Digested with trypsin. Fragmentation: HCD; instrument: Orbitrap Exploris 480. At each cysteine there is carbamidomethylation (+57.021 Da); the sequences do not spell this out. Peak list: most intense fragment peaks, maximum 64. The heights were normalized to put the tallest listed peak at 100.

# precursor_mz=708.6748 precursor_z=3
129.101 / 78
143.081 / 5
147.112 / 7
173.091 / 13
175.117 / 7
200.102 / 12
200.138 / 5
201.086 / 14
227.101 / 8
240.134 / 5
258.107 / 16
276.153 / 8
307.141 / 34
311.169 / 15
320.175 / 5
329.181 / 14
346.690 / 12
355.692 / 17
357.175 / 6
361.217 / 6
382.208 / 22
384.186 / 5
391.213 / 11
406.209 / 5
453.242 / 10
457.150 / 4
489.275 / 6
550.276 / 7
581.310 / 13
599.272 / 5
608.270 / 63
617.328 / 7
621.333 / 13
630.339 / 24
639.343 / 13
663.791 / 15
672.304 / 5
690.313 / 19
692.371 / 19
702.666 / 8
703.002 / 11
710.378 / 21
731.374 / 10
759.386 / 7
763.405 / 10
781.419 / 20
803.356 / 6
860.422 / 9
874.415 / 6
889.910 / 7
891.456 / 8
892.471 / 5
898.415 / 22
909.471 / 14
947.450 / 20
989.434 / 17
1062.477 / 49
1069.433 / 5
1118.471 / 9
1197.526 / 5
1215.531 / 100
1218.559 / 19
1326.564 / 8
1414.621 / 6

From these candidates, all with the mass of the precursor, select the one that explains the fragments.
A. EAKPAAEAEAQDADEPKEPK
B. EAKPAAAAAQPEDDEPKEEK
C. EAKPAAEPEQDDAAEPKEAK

EAKPAAAAAQPEDDEPKEEK, candidate B.

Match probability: 99%
Peaks accounted for:
| m/z | ion |
|---|---|
| 1215.531 | y10 |
| 129.101 | y1-H2O |
| 608.270 | y10^2 |
| 630.339 | y5 |
| 898.415 | y17^2 |
| 382.208 | b9-H2O^2 |
| 710.378 | b8 |
| 781.419 | b9 |
| 692.371 | b8-H2O |
| 989.434 | y8 |
| 355.692 | b8^2 |
| 311.169 | b3-H2O |
| 663.791 | y11-NH3^2 |
| 329.181 | b3 |
| 201.086 | b2 |
| 909.471 | b10 |
| 639.343 | b7 |
| 621.333 | b7-H2O |
| 173.091 | a2 |
| 200.102 | internal AQ |
| 346.690 | b8-H2O^2 |
| 391.213 | b9^2 |
| 703.002 | parent-NH3^3 |
| 763.405 | b9-H2O |
| 453.242 | internal PAAAAA |
| 1118.471 | y9 |
| 891.456 | b10-H2O |
| 227.101 | internal PE |
| 276.153 | y2 |
| 702.666 | parent-H2O^3 |
| 1326.564 | y11-NH3 |
| 759.386 | y6 |
| 147.112 | y1 |
| 889.910 | y17-NH3^2 |
| 874.415 | y7 |
| 1414.621 | y12 |
| 320.175 | b7^2 |
| 200.138 | internal AK |
| 1197.526 | y10-H2O |
| 599.272 | y10-H2O^2 |
| 143.081 | internal AA |
| 672.304 | y11^2 |
| 240.134 | b5-H2O^2 |